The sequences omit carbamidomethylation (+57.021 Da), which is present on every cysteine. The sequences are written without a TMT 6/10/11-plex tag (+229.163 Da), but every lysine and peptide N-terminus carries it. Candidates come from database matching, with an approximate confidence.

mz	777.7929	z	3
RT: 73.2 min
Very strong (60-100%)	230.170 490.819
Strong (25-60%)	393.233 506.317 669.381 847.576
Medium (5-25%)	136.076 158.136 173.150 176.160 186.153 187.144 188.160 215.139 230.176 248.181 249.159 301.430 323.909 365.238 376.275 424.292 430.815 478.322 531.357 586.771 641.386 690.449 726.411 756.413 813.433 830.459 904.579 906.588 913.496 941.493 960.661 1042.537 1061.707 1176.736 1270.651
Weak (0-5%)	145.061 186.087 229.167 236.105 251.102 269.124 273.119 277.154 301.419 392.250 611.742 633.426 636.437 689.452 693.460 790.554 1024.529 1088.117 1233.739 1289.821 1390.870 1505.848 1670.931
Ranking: {"YLYSGQTLDTLGGKK": "99%"}
Precursor mass error: +4.9 ppm | Bonds covered: 13 of 14 | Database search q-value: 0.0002 | Protein: Transforming growth factor-beta-induced protein ig-h3 (Tgfbi, P82198) | Neutral mass: 2330.357 Da | Order taken from the database: G13-K14
Fragment assignments: 136.076 is Imm-Y, 145.061 is internal-SG, 186.087 is internal-GQ, 187.144 is internal-TL-CO, 215.139 is internal-TL, 230.170 is intact tag, 249.159 is internal-LY-CO, 251.102 is internal-YS, 273.119 is internal-SGQ, 277.154 is internal-LY, 365.238 is a1, 376.275 is y1, 393.233 is b1, 424.292 is y4^2, 478.322 is a2, 506.317 is b2, 531.357 is y6^2, 641.386 is a3, 669.381 is b3, 756.413 is b4, 790.554 is y3, 813.433 is b5, 847.576 is y4, 913.496 is a6, 941.493 is b6, 960.661 is y5, 1024.529 is b7-H2O, 1042.537 is b7, 1061.707 is y6, 1176.736 is y7, 1270.651 is b9, 1289.821 is y8, 1390.870 is y9

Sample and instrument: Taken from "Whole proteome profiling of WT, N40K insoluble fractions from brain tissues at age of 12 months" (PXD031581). The material is from Mus musculus. Insoluble proteome of hippocampus from 12-month-old wild-type and N40K transgenic mice (splicing-related Alzheimer's disease model) was profiled to find protein changes in insoluble fractions. Samples were TMT-multiplexed and fractionated by basic pH reverse-phase chromatography before LC-MS/MS. Experimental condition: run type: fraction series; material: hippocampus; time: 12 months of age; extract: RIPA-insoluble fraction (8 M urea, 2% SDS); tmt mix: wild type and N40K transgenic; fraction: 30. The enzyme used for digestion was trypsin. Setup: Q Exactive HF, HCD.